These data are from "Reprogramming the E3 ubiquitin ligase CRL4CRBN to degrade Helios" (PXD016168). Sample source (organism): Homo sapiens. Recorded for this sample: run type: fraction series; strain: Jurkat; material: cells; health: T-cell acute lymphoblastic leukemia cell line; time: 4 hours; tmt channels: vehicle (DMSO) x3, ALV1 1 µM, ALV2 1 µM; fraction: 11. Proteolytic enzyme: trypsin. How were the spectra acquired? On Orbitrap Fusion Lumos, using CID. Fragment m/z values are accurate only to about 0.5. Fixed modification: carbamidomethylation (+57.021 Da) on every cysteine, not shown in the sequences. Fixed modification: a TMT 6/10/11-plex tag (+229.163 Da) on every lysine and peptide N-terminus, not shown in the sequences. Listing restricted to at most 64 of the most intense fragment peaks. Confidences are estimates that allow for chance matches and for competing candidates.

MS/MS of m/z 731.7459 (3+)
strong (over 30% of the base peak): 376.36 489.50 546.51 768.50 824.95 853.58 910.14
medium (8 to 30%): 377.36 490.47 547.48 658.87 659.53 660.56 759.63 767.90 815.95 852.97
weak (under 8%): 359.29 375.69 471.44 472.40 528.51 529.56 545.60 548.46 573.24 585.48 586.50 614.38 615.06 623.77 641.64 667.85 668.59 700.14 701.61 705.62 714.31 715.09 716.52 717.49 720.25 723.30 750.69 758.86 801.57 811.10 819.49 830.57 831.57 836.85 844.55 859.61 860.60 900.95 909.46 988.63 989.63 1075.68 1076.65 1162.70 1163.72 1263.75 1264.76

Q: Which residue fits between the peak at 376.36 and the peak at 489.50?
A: The gap is 113.14, which matches leucine or isoleucine (L/I), residue mass 113.08.

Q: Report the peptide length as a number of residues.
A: 17 amino acid residues.

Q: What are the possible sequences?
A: ELLMNGTSSTAEAIGLK [near certain]

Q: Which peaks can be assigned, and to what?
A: 376.36 [y1+] | 489.50 [y2+] | 546.51 [y3+] | 659.53 [y4+] | 859.61 [y6+] | 585.48 [b3+] | 716.52 [b4+] | 830.57 [b5+] | 988.63 [b7+] | 1075.68 [b8+] | 1162.70 [b9+] | 1263.75 [b10+] | 667.85 [b11++] | 767.90 [b13++] | 852.97 [b15++] | 471.44 [y2-H2O+] | 528.51 [y3-H2O+] | 658.87 [b11-H2O++] | 377.36 [y1+ 13C] | 490.47 [y2+ 13C] | 547.48 [y3+ 13C] | 660.56 [y4+ 13C] | 1163.72 [b9+ 13C]

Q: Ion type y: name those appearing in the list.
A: y1, y2, y3, y4 and y6.

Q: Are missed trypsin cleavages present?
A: No, none.